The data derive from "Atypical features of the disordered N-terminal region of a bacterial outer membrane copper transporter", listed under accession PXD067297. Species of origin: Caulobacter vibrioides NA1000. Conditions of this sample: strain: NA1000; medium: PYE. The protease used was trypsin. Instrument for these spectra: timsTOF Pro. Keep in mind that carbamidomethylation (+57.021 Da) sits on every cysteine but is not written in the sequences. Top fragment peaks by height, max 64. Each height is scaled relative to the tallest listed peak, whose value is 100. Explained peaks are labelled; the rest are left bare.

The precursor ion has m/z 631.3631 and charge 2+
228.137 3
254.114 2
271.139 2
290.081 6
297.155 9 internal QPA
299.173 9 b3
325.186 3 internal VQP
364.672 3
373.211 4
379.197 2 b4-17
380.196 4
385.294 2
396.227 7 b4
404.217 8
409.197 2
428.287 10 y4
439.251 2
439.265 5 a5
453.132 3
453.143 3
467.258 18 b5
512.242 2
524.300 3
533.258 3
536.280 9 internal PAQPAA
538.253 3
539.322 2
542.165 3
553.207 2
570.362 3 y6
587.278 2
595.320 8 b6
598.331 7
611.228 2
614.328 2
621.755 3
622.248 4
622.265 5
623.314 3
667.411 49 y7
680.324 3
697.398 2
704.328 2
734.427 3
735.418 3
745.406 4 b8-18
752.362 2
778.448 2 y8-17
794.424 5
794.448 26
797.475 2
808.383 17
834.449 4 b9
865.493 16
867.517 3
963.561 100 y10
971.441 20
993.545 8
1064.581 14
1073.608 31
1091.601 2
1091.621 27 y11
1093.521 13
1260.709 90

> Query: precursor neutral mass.
1260.712 Da = 2 × (m/z − 1.00728).

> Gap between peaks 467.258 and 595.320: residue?
The difference is 128.062, which corresponds to glutamine (Q), residue mass 128.059.

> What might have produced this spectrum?
AVQPAQPAAPLAK, 99%

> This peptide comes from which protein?
Stalk-specific protein X (stpX, A0A0H3C927), residues 167 to 179.

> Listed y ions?
y4, y6, y7, y10 and y11.